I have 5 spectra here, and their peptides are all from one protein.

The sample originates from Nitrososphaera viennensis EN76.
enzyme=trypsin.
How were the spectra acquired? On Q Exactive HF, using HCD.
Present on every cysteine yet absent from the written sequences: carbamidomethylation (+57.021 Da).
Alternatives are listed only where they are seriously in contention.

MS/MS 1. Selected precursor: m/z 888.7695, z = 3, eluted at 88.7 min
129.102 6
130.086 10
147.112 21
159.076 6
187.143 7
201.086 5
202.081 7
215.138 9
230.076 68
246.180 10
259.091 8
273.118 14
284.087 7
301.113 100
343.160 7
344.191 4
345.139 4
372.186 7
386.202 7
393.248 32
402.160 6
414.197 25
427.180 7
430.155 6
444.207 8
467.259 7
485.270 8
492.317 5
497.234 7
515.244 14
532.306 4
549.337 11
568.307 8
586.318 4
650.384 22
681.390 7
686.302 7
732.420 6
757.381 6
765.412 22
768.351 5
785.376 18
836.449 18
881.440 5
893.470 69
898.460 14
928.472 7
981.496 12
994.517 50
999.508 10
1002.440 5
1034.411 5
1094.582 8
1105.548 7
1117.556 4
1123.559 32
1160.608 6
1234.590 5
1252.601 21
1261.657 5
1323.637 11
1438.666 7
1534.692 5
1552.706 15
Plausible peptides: {"NDAITGGGVLTINDAEETGADTGVFVK": "99%"}
Peaks accounted for: y1 147.11, y2 246.18, y3 393.25, y4 492.32, y5 549.34, y6 650.38, y7 765.41, y8 836.45, y9 893.47, y10 994.52, y11 1123.56, y12 1252.60, y13 1323.64, y14 1438.67, y15 1552.71, b2 230.08, b3 301.11, b4 414.20, b5 515.24, b8 686.30, b9 785.38, b10 898.46, b11 999.51, y1-H2O 129.10, y1-NH3 130.09, y5-NH3 532.31, y11-H2O 1105.55, y12-H2O 1234.59, y15-H2O 1534.69, b3-NH3 284.09, b5-H2O 497.23, b9-NH3 768.35, b10-NH3 881.44, b11-H2O 981.50, b12-H2O 1094.58, a2 202.08, a3 273.12, a4 386.20, a9 757.38, int(TG) 159.08, int(IT-CO) 187.14, int(AE) 201.09, int(IT) 215.14, int(EE) 259.09, int(IND) 343.16, int(TGAD) 345.14, int(NDAE) 430.16, int(TIND) 444.21

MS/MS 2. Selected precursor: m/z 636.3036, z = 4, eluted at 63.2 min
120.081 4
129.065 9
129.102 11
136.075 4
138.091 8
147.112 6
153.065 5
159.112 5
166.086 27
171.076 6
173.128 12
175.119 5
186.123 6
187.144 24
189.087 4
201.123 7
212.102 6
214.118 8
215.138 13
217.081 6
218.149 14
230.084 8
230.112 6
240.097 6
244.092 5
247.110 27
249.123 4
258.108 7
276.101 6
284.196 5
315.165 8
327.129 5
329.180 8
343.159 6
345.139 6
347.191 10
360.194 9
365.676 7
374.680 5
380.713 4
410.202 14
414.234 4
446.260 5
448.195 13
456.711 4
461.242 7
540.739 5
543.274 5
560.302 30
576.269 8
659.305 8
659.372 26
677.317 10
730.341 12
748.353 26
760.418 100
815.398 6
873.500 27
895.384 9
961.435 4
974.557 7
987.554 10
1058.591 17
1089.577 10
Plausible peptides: {"VM[Oxidation]ITDTAM[Oxidation]QGGSTQDTITVNVEAK": "99%"}
Peaks accounted for: y1 147.11, y2 218.15, y3 347.19, y4 446.26, y5 560.30, y6 659.37, y7 760.42, y7++ 380.71, y8 873.50, y9 974.56, y10 1089.58, b2 247.11, b3 360.19, b4 461.24, b5 576.27, b6 677.32, b7 748.35, b8 895.38, y1-H2O 129.10, y2-NH3 201.12, y3-H2O 329.18, y5-NH3 543.27, y16-H2O++ 815.40, b6-H2O 659.31, b7-H2O 730.34, int(ST-H2O) 171.08, int(VN-CO) 186.12, int(IT-CO) 187.14, int(ST) 189.09, int(TQ-H2O) 212.10, int(VN) 214.12, int(IT) 215.14, int(TD) 217.08, int(TQ) 230.11, int(QD) 244.09, int(M[Oxidation]Q) 276.10, int(TVN) 315.17, int(TQD-H2O) 327.13, int(NVE) 343.16, int(TQD) 345.14, int(TVNV) 414.23

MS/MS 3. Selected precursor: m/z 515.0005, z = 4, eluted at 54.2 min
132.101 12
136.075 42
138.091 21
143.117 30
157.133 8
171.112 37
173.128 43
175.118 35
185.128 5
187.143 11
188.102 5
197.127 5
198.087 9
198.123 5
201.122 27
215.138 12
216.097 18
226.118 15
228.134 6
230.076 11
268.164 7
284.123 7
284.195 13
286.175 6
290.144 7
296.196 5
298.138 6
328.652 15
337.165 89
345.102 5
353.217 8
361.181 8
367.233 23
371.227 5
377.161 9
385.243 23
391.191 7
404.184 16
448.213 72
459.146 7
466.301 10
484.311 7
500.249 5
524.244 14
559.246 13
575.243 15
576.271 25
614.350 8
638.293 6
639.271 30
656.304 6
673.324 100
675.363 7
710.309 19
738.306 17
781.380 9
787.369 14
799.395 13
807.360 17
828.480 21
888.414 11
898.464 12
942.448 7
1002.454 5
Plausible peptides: {"VAITVNDNDLNTNPQGTDR": "99%"}
Peaks accounted for: y1 175.12, y2 290.14, y3 391.19, y4 448.21, y5 576.27, y6 673.32, y6++ 337.17, y7 787.37, y8 888.41, y9 1002.45, b2 171.11, b3 284.20, b4 385.24, b5 484.31, b9 942.45, y4-NH3++ 216.10, y5-NH3 559.25, y6-NH3++ 328.65, b4-H2O 367.23, b5-H2O 466.30, a2 143.12, int(AI-CO) 157.13, int(TV-CO) 173.13, int(AI) 185.13, int(IT-CO) 187.14, int(IT-H2O) 197.13, int(PQ-CO) 198.12, int(TV) 201.12, int(IT) 215.14, int(PQ) 226.12, int(LN) 228.13, int(ND) 230.08, int(AIT-H2O) 268.16, int(AIT) 286.18, int(DND) 345.10, int(NDND) 459.15

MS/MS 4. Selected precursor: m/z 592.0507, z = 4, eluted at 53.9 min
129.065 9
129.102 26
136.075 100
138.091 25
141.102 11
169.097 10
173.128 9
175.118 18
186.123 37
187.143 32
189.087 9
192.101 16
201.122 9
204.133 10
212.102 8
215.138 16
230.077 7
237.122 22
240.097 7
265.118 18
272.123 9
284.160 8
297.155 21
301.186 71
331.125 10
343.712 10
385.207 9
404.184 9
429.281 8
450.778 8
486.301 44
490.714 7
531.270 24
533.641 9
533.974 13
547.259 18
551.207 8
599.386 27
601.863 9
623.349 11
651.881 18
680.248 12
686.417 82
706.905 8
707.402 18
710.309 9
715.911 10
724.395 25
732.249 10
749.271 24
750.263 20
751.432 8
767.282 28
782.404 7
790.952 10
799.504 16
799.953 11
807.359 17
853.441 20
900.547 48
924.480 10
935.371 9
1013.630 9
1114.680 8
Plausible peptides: {"YTDNGESPAQTSTITISIGKPGK": "99%"}
Peaks accounted for: y2 204.13, y3 301.19, y4 429.28, y5 486.30, y6 599.39, y7 686.42, y7++ 343.71, y8 799.50, y9 900.55, y9++ 450.78, y10 1013.63, y11 1114.68, y13++ 651.88, y14++ 715.91, y15++ 751.43, y16++ 799.95, y16+++ 533.64, b2 265.12, b5 551.21, b6 680.25, b7 767.28, b9 935.37, y1-H2O 129.10, y2-H2O 186.12, y3-NH3 284.16, y14-H2O++ 706.91, y14-NH3++ 707.40, y16-H2O++ 790.95, b7-H2O 749.27, a2 237.12, int(PA-CO) 141.10, int(PA) 169.10, int(IS-CO) 173.13, int(TI-CO) 187.14, int(TS) 189.09, int(IS) 201.12, int(TI) 215.14, int(DN) 230.08, int(PAQ) 297.16, int(TDN) 331.13, Y immonium 136.08, y16+++ 13C 533.97

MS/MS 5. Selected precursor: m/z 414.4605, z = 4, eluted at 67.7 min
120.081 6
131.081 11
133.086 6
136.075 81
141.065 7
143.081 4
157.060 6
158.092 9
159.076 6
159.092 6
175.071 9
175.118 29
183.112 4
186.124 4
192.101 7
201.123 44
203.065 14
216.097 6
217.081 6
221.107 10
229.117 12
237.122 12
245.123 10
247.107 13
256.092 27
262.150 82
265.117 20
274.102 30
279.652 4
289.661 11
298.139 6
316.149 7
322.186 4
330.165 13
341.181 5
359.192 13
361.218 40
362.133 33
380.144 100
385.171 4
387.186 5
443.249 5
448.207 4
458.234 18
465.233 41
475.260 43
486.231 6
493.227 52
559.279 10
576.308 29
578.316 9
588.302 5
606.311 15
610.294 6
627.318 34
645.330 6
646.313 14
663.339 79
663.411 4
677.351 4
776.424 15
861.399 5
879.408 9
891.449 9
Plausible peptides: {"YTDLIASDISTNVSR": "99%"}
Peaks accounted for: y1 175.12, y2 262.15, y3 361.22, y4 475.26, y5 576.31, y6 663.34, y7 776.42, y8 891.45, b2 265.12, b3 380.14, b4 493.23, b5 606.31, b6 677.35, b8 879.41, y1-NH3 158.09, y2-NH3 245.12, y4-NH3 458.23, y5-NH3 559.28, y5-H2O++ 279.65, y6-H2O 645.33, y6-NH3 646.31, b2-H2O 247.11, b3-H2O 362.13, b5-H2O 588.30, b8-H2O 861.40, a2 237.12, a4 465.23, a5 578.32, int(AS-CO) 131.08, int(AS-H2O) 141.07, int(AS) 159.08, int(SD-CO) 175.07, int(IS-H2O) 183.11, int(IS) 201.12, int(SD) 203.07, int(TN) 216.10, int(TD) 217.08, int(DL) 229.12, int(ASD-H2O) 256.09, int(ASD) 274.10, int(SDI-H2O) 298.14, int(SDI) 316.15, int(TDL) 330.17, int(IASD) 387.19, int(TDLI) 443.25, Y immonium 136.08

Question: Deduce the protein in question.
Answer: Uncharacterized protein (NVIE_016740, A0A060HS03).

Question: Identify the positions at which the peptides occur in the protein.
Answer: VMITDTAMQGGSTQDTITVNVEAK (64-87), YTDNGESPAQTSTITISIGKPGK (574-596), NDAITGGGVLTINDAEETGADTGVFVK (757-783), YTDLIASDISTNVSR (809-823), VAITVNDNDLNTNPQGTDR (849-867).

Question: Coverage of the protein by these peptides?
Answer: 9% of the protein: 108 of 1202 residues.